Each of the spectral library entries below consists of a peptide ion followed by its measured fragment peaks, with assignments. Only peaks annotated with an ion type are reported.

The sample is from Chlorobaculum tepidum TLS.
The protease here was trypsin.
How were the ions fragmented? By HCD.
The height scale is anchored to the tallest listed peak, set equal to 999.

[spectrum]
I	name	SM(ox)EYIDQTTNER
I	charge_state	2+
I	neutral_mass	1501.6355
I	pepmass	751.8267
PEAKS
235.075 [466] b2
277.085 [120] internal-M(ox)E
300.119 [221] b3-CH4SO
364.118 [466] b3
463.183 [166] b4-CH4SO
499.189 [156] a4
519.254 [155] y4
527.180 [182] b4
620.300 [207] y5
748.358 [350] y6
863.386 [999] y7
976.470 [719] y8
1139.531 [512] y9
1250.557 [109] y10-H2O
1268.578 [659] y10
Estimated probability: 99%

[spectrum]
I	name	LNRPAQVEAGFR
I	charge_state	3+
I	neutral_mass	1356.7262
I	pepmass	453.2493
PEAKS
201.123 [75] internal-VE-CO
205.097 [63] internal-GF
211.108 [39] b2-NH3
225.626 [38] y4^2
228.134 [49] b2
229.118 [42] internal-VE
271.152 [81] internal-NR
276.666 [67] b5^2
297.155 [62] internal-PAQ
305.161 [108] y2-NH3
322.188 [74] y2
332.182 [42] b6-NH3^2
340.695 [166] b6^2
362.182 [106] y3-NH3
379.209 [369] y3
384.236 [157] b3
390.232 [43] b7^2
433.220 [92] y4-NH3
439.240 [63] internal-NRPA
450.246 [999] y4
524.330 [168] a5
535.299 [57] b5-NH3
552.326 [386] b5
557.293 [54] y10-NH3^2
561.278 [222] y5-H2O
565.807 [118] y10^2
579.289 [924] y5
613.822 [50] y11-H2O^2
614.315 [241] y11-NH3^2
622.829 [400] y11^2
652.389 [255] a6
663.357 [56] b6-NH3
678.356 [413] y6
680.383 [839] b6
751.458 [187] a7
779.453 [93] b7
789.386 [48] y7-NH3
974.506 [105] y9
Estimated probability: 99%

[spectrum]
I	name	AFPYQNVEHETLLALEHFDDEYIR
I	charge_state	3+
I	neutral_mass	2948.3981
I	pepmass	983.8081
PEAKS
191.118 [572] a2
219.113 [236] b2
233.128 [724] internal-PY-CO
239.114 [93] internal-EH-CO
243.109 [95] internal-QN
249.098 [249] internal-EH-H2O
257.139 [87] internal-HF-CO
261.123 [554] internal-PY
267.108 [342] internal-EH
285.135 [103] internal-HF
288.203 [116] y2
292.129 [93] internal-YQ
316.167 [97] b3
368.158 [93] internal-HET
389.182 [510] internal-PYQ
396.151 [93] internal-EHE
451.266 [309] y3
503.225 [289] internal-PYQN
547.749 [478] y8^2
580.309 [695] y4
602.294 [140] internal-PYQNV
695.336 [702] y5
731.334 [87] internal-PYQNVE
810.363 [609] y6
911.106 [113] y22^3
911.435 [275] y22^3 M+1
957.431 [994] y7
1000.985 [157] y16^2
1065.517 [140] y17^2
1094.490 [999] y8
1205.526 [241] y9-H2O
1223.533 [659] y9
1227.584 [180] y20-NH3^2
1336.616 [677] y10
1407.653 [821] y11
1520.737 [333] y12
1633.825 [161] y13
1734.867 [340] y14
1863.913 [98] y15
Estimated probability: 99%

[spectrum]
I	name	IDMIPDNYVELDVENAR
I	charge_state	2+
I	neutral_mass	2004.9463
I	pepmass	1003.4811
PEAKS
229.118 [373] b2
327.130 [156] internal-PDN
360.159 [310] b3
588.311 [318] y5
703.336 [162] y6
945.463 [211] y8
1044.529 [225] y9
1321.633 [114] y11
1533.715 [999] y13
Estimated probability: 99%